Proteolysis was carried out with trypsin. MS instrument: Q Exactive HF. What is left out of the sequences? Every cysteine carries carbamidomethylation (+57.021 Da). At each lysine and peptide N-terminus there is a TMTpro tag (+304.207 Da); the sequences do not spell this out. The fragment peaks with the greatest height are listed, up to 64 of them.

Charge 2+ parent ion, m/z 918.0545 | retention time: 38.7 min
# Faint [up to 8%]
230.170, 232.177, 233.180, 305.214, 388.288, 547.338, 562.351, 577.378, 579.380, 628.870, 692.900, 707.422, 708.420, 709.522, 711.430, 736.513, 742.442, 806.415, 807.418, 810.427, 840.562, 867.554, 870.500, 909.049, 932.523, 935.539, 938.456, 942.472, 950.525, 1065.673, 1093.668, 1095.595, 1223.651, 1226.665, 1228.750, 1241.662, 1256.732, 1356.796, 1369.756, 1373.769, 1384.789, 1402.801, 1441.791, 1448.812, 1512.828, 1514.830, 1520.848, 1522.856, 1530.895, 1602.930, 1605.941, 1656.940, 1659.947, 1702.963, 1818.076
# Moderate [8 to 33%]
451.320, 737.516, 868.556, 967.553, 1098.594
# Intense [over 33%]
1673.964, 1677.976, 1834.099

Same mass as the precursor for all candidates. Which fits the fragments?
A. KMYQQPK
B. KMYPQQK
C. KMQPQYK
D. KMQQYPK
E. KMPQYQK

Which one? E, KMPQYQK. Ion types: b and y; matched: 7 for A, 10 for B, 10 for C, 8 for D and 14 for E.

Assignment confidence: high, 99%
Fragment ions: 305.214: whole tag | 451.320: y1 | 547.338: b4(2+) | 562.351: y2-NH3 | 579.380: y2 | 628.870: b5(2+) | 692.900: b6(2+) | 709.522: a1 | 737.516: b1 | 742.442: y3 | 840.562: a2 | 868.556: b2 | 870.500: y4 | 909.049: prec-H2O(2+) | 950.525: y5-NH3 | 967.553: y5 | 1065.673: a4 | 1093.668: b4 | 1098.594: y6 | 1256.732: b5 | 1356.796: a6 | 1384.789: b6